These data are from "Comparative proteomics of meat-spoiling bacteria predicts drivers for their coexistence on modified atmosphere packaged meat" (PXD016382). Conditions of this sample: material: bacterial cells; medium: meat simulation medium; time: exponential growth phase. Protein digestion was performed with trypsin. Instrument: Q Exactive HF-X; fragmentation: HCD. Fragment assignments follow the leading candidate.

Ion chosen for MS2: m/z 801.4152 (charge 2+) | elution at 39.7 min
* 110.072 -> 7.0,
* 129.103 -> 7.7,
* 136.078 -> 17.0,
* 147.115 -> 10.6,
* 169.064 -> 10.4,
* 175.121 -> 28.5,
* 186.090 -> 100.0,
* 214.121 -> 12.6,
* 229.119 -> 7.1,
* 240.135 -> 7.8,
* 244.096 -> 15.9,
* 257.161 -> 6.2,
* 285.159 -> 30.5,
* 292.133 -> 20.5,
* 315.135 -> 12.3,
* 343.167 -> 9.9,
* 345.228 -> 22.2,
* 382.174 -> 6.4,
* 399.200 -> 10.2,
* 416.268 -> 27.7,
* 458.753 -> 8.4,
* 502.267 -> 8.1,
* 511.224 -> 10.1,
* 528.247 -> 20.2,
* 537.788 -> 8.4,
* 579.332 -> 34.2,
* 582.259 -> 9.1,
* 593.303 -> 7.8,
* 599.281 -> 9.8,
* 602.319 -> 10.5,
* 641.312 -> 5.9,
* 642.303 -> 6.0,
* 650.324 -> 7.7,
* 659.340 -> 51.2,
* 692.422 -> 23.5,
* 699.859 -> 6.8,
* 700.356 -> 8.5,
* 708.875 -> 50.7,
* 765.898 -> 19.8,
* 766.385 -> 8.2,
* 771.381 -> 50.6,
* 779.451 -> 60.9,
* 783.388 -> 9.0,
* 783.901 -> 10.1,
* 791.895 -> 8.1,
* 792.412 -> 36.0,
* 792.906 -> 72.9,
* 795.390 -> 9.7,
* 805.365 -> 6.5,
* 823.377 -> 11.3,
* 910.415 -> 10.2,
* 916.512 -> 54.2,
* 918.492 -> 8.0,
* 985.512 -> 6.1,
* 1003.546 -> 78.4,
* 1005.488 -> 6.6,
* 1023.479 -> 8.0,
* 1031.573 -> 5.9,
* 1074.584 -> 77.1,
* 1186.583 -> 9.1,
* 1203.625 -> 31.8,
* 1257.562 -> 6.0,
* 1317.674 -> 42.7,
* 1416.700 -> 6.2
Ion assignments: [(110.072, "imm(H)"), (136.078, "imm(Y)"), (169.064, "b2-NH3"), (175.121, "y1"), (186.090, "b2"), (214.121, "int. NV"), (244.096, "int. NE"), (257.161, "a3"), (285.159, "b3"), (292.133, "int. YAG"), (315.135, "int. NEA"), (343.167, "int. VNE"), (345.228, "y3"), (382.174, "b4-NH3"), (399.200, "b4"), (416.268, "y4"), (458.753, "y8++"), (511.224, "b5-NH3"), (528.247, "b5"), (537.788, "y10++"), (579.332, "y5"), (582.259, "b6-NH3"), (593.303, "y11-H2O++"), (599.281, "b6"), (602.319, "y11++"), (650.324, "y12-H2O++"), (659.340, "y12++"), (692.422, "y6"), (699.859, "y13-H2O++"), (700.356, "y13-NH3++"), (708.875, "y13++"), (765.898, "y14++"), (779.451, "y7"), (792.412, "prec-H2O++"), (792.906, "prec-NH3++"), (795.390, "a8"), (805.365, "b8-H2O"), (823.377, "b8"), (910.415, "b9"), (916.512, "y8"), (1003.546, "y9"), (1005.488, "b10-H2O"), (1074.584, "y10"), (1186.583, "y11-NH3"), (1203.625, "y11"), (1317.674, "y12")]
Interpretation: ANVNEASHSLYAGLR (very high)
Mods: none
Theoretical neutral mass: 1600.7958 Da
Precursor mass error: +12.5 ppm
Intensity explained: 86%
Cleavages seen: 13 of 14
Source protein: Threonylcarbamoyl-AMP synthase (RAK27_01250, A0AAW9JRR7)
Protein's organism: Carnobacterium maltaromaticum
Measured neutral mass: 1600.816 Da
Order taken from the database: G13-L14